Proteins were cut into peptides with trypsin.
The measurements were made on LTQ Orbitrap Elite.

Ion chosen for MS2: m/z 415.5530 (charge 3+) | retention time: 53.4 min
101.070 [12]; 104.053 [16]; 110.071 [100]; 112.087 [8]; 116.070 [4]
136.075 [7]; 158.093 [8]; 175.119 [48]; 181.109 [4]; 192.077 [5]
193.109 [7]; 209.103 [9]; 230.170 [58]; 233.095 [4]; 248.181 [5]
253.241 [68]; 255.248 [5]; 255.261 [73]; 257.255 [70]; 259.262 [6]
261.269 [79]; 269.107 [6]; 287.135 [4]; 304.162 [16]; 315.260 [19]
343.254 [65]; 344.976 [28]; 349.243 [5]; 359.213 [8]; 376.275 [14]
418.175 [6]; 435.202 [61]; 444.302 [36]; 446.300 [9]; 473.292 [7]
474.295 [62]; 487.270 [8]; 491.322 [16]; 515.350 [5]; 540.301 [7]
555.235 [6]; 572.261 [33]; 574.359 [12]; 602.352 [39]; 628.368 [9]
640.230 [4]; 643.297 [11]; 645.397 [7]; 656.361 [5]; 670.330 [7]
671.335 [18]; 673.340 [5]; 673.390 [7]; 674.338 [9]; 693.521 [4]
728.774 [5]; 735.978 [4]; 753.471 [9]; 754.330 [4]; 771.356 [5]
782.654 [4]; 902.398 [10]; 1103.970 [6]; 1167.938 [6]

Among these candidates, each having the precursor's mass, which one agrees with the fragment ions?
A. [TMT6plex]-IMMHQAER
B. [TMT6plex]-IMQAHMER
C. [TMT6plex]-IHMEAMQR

The answer is B. Matched b and y ions stand at 6 for A, 11 for B and 3 for C.

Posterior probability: 99%
Annotation: 110.071 (imm(H)); 343.254 (b1); 474.295 (b2); 435.202 (y3); 230.170 (whole tag); 175.119 (y1); 602.352 (b3); 572.261 (y4); 315.260 (a1); 304.162 (y2); 104.053 (imm(M)); 101.070 (imm(Q)); 574.359 (a3); 643.297 (y5); 902.398 (y7); 209.103 (int(AH)); 446.300 (a2); 158.093 (y1-NH3); 112.087 (imm(R-NH3)); 645.397 (a4); 673.390 (b4); 269.107 (int(HM)); 418.175 (y3-NH3); 555.235 (y4-NH3); 771.356 (y6); 656.361 (b4-NH3); 287.135 (y2-NH3); 754.330 (y6-NH3); 181.109 (int(AH-CO))